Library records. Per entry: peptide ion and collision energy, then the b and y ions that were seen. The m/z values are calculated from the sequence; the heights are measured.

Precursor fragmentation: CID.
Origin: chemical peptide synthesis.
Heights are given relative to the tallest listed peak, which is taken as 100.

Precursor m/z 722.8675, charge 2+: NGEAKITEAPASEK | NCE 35
276.155	2	y2
363.187	8	y3
372.151	1	b4
434.225	2	y4
457.733	2	b9²⁺
500.246	37	b5
531.277	65	y5
572.814	4	y11²⁺
585.293	7	b12²⁺
602.314	50	y6
613.330	55	b6
649.815	1	b13²⁺
665.846	32	y13²⁺
714.378	20	b7
731.357	12	y7
832.405	100	y8
843.421	24	b8
914.458	39	b9
945.489	78	y9
1011.511	2	b10
1082.548	5	b11
1169.580	5	b12
1298.622	5	b13

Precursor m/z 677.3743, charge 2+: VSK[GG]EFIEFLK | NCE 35
260.197	8	y2
325.200	1	y5²⁺
398.734	2	y6²⁺
407.265	25	y3
429.246	20	b3
474.245	3	b7²⁺
536.308	47	y4
547.779	7	b8²⁺
558.288	18	b4
584.324	100	y8²⁺
604.322	8	b9²⁺
627.840	70	y9²⁺
649.392	84	y5
705.357	11	b5
796.460	43	y6
818.441	26	b6
925.503	56	y7
947.483	16	b7
1094.552	16	b8
1167.641	6	y8
1207.636	20	b9
1254.673	2	y9

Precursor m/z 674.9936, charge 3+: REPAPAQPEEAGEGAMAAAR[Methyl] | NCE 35
189.135	1	y1
227.624	1	b4²⁺
260.172	13	y2
267.147	1	y5²⁺
276.150	2	b5²⁺
286.151	4	b2
302.665	12	y6²⁺
311.669	3	b6²⁺
331.209	17	y3
375.698	6	b7²⁺
383.204	2	b3
395.697	3	y8²⁺
402.246	28	y4
424.225	3	b8²⁺
454.241	18	b4
459.727	3	y10²⁺
488.746	6	b9²⁺
524.248	6	y11²⁺
533.286	33	y5
553.267	23	b10²⁺
588.786	67	b11²⁺
604.324	22	y6
617.297	30	b12²⁺
622.331	7	b6
637.296	66	y13²⁺
661.345	56	y7
681.818	1	b13²⁺
701.325	5	y14²⁺
710.329	25	b14²⁺
736.844	3	y15²⁺
745.847	69	b15²⁺
750.389	49	b7
785.370	10	y16²⁺
790.388	15	y8
811.367	57	b16²⁺
820.888	2	y17²⁺
847.409	100	y9
869.415	13	y18²⁺
882.404	54	b18²⁺
918.446	34	y10
976.485	4	b9
1047.489	3	y11
1105.527	5	b10
1176.531	2	y12
1233.586	2	b12
1273.584	11	y13

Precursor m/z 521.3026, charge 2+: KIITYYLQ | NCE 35
147.076	3	y1
242.186	6	b2
260.160	26	y2
310.194	1	b5²⁺
355.270	43	b3
391.726	2	b6²⁺
423.224	58	y3
448.268	19	b7²⁺
456.318	31	b4
586.287	27	y4
619.381	65	b5
687.335	55	y5
782.445	41	b6
800.419	12	y6
895.529	100	b7
913.503	12	y7

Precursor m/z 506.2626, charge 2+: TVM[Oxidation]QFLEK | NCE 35
147.113	1	y1
201.123	23	b2
276.155	9	y2
348.159	6	b3
389.239	8	y3
406.205	38	y6²⁺
455.739	10	y7²⁺
476.217	5	b4
536.308	5	y4
623.286	5	b5
664.366	15	y5
736.370	4	b6
811.402	100	y6
865.412	4	b7

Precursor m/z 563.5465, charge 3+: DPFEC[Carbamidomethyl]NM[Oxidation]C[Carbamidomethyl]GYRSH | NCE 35
213.087	6	b2
243.109	2	y2
310.151	2	y5²⁺
360.155	12	b3
390.166	5	y6²⁺
399.210	5	y3
463.684	9	y7²⁺
489.198	16	b4
520.705	13	y8²⁺
600.721	77	y9²⁺
619.295	12	y5
649.229	7	b5
665.242	70	y10²⁺
723.765	4	b11²⁺
738.776	100	y11²⁺
763.272	4	b6
767.281	9	b12²⁺
779.325	8	y6
787.303	3	y12²⁺
910.307	2	b7
926.361	1	y7

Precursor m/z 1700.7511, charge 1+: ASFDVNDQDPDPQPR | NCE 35
497.283	100	y4
709.363	65	y6
952.448	23	y8
1067.475	2	y9
1181.518	2	y10
1280.587	43	y11
1395.614	3	y12
1429.587	3	b13
1542.682	5	y13

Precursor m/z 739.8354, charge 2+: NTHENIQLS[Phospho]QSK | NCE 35
216.098	2	b2
234.145	2	y2
353.157	5	b3
355.167	2	b6²⁺
362.203	4	y3
385.676	4	y6²⁺
419.196	3	b7²⁺
442.218	11	y7²⁺
482.199	14	b4
499.239	2	y8²⁺
529.202	23	y4
559.237	4	b9²⁺
596.242	10	b5
623.267	5	b10²⁺
632.290	57	y10²⁺
642.286	74	y5
666.783	12	b11²⁺
682.814	100	y11²⁺
709.326	62	b6
837.385	18	b7
883.428	5	y7
950.469	19	b8
997.471	12	y8
1126.514	10	y9
1332.558	4	b11

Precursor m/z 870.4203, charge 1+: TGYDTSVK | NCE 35
246.181	1	y2
322.140	6	b3
333.213	27	y3
434.261	100	y4
437.167	55	b4
538.214	15	b5
549.288	27	y5
625.246	28	b6
712.351	20	y6
724.315	36	b7
769.373	14	y7

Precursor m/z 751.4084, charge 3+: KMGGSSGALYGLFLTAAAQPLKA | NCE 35
218.150	3	y2
331.234	1	y3
428.287	31	y4
505.242	1	b11²⁺
548.250	2	b6
556.345	13	y5
561.784	2	b12²⁺
565.832	1	y11²⁺
605.271	2	b7
622.374	1	y12²⁺
627.382	14	y6
635.318	6	b13²⁺
650.885	5	y13²⁺
676.308	5	b8
691.860	6	b14²⁺
698.420	17	y7
732.417	2	y14²⁺
742.384	13	b15²⁺
769.457	14	y8
777.903	13	b16²⁺
789.392	3	b9
813.421	25	b17²⁺
824.477	2	y16²⁺
848.940	37	b18²⁺
870.504	7	y9
896.504	1	y18²⁺
912.969	100	b19²⁺
952.456	5	b10
961.496	3	b20²⁺
968.531	2	y20²⁺
983.588	3	y10
1009.477	22	b11
1018.038	89	b21²⁺
1062.562	2	y22²⁺
1082.085	2	b22²⁺
1122.561	3	b12
1130.657	1	y11
1269.630	1	b13

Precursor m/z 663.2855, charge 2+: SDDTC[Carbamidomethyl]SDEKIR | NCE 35
203.066	1	b2
288.203	7	y2
318.093	6	b3
416.298	25	y3
419.141	9	b4
454.219	17	y7²⁺
504.743	74	y8²⁺
545.341	39	y4
562.256	100	y9²⁺
579.172	6	b5
619.770	8	y10²⁺
747.400	43	y6
781.230	7	b7
907.430	34	y7
910.273	4	b8
1008.478	6	y8
1038.368	4	b9
1123.505	6	y9
1151.452	12	b10